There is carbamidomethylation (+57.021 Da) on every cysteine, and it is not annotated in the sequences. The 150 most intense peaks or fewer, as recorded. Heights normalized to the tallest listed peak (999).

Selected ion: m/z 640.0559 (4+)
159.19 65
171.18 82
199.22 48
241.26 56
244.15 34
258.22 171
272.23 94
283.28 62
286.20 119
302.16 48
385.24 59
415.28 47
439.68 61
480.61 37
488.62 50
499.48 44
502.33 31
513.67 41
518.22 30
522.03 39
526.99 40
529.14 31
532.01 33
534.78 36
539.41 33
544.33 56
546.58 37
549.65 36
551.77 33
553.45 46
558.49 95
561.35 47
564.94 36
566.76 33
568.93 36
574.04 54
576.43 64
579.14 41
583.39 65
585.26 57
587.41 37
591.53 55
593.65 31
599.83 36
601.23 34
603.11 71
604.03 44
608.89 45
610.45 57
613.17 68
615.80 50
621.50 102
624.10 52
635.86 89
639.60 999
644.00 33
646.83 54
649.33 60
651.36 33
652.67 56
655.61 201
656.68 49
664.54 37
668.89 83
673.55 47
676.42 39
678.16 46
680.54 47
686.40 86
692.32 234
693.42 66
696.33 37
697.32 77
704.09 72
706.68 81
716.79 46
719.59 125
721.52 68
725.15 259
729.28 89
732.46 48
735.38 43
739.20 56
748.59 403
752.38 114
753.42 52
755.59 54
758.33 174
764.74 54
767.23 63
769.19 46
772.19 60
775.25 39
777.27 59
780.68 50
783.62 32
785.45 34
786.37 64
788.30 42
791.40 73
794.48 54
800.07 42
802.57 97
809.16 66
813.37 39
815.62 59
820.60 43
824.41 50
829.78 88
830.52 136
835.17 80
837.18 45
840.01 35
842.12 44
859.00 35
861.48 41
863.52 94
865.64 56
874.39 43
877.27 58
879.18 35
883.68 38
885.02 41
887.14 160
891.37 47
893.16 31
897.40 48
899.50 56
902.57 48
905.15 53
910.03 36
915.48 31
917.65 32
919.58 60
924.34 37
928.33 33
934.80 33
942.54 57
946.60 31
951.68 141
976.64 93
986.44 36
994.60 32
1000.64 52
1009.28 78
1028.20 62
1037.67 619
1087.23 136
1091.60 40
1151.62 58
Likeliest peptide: WVVVGDENYGEGSSREHAALEPR (confident, 99%)
Modified residues: none; Chemical formula: C110H165N33O38; Precursor error: -1.9 ppm; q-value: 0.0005; Source protein: Aconitate hydratase, mitochondrial (ACO2, A0A6J0T4R1); Protein positions: 659-681; Order not shown by the fragments: W1-V2, D6-E7, G10-E11, G12-A18, A19-E21, P22-R23
Fragment ions:
* 272.23 = y2
* 585.26 = y5
* 655.61 = y12^2
* 748.59 = y14^2
* 887.14 = y16^2
* 1009.28 = y18^2
* 1037.67 = y19^2
* 692.32 = y19^3
* 1087.23 = y20^2
* 725.15 = y20^3
* 286.20 = b2
* 385.24 = b3
* 785.45 = b7
* 899.50 = b8
* 951.68 = y17^2 or b17^2
* 635.86 = p-H2O^4

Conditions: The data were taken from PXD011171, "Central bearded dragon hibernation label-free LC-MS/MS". The sample is from Pogona vitticeps. Proteins were subjected to digestion with trypsin. The experiment used Orbitrap Fusion Lumos as its mass spectrometer. Fragments were measured at unit resolution, so match them within 0.5 m/z.